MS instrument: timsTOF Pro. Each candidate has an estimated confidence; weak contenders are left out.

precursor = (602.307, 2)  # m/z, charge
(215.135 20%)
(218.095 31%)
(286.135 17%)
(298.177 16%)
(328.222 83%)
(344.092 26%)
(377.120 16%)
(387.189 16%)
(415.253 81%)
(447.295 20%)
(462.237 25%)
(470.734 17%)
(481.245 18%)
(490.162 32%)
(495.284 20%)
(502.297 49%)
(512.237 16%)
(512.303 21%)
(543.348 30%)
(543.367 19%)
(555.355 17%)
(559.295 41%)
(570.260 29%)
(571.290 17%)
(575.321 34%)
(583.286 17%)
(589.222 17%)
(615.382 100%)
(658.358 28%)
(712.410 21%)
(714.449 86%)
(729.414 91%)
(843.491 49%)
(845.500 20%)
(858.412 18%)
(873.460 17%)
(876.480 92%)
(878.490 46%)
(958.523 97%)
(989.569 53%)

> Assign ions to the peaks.
218.095,a_2
344.092,b_3-NH3
470.734,b_8-NH3++
490.162,b_4
502.297,y_4
589.222,b_5
615.382,y_5
714.449,y_6
843.491,y_7
858.412,b_7
958.523,y_8

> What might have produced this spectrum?
NMDEVLRVVE
ID confidence: secure

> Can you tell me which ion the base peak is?
Ion: y_5. m/z: 615.382. Corresponds to the last 5 residues (LRVVE), charge 1+.

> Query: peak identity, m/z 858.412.
m/z 858.412, ion b_7, the first 7 residues (NMDEVLR), charge 1+.

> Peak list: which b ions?
b4, b5 and b7.

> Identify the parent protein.
Peroxiredoxin (LOC101498199, A0A1S2YLK9, Cicer arietinum), residues 151 to 160; it is shared, with other genes numbering 1.